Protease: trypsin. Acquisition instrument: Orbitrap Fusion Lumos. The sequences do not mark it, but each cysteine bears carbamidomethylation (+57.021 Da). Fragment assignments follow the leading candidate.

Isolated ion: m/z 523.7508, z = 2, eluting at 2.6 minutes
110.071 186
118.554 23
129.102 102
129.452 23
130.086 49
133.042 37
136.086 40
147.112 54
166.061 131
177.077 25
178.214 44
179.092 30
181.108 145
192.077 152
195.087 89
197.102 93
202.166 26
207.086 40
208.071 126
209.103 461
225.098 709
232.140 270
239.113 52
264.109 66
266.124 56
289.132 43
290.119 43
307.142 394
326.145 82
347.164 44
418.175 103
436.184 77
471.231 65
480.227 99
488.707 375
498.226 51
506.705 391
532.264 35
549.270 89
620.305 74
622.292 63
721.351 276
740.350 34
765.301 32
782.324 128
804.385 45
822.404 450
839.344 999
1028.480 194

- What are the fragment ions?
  {"y1": 147.11, "y2": 307.14, "y3": 436.18, "y4": 549.27, "y5": 620.31, "y6": 721.35, "y7": 822.40, "y8^2+": 480.23, "b2": 225.10, "b3": 326.15, "b5": 498.23, "b7": 740.35, "y1-18": 129.10, "y1-17": 130.09, "y2-18": 289.13, "y2-17": 290.12, "y3-18": 418.18, "y7-18": 804.39, "y8-18^2+": 471.23, "b2-18": 207.09, "a2": 197.10, "internal HT": 239.11, "imm. H": 110.07, "imm. C(cam)": 133.04}

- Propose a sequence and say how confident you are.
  {"SHTTALECK": 0.90, "SHTTAIECK": 0.10}
Probably co-isolated: AHGCFQDGR, 2+, precursor 524.23. Ions: b2 209.10, y2 232.14, b3 266.12, y3 347.16, y5 622.29, y6 782.32, y7 839.34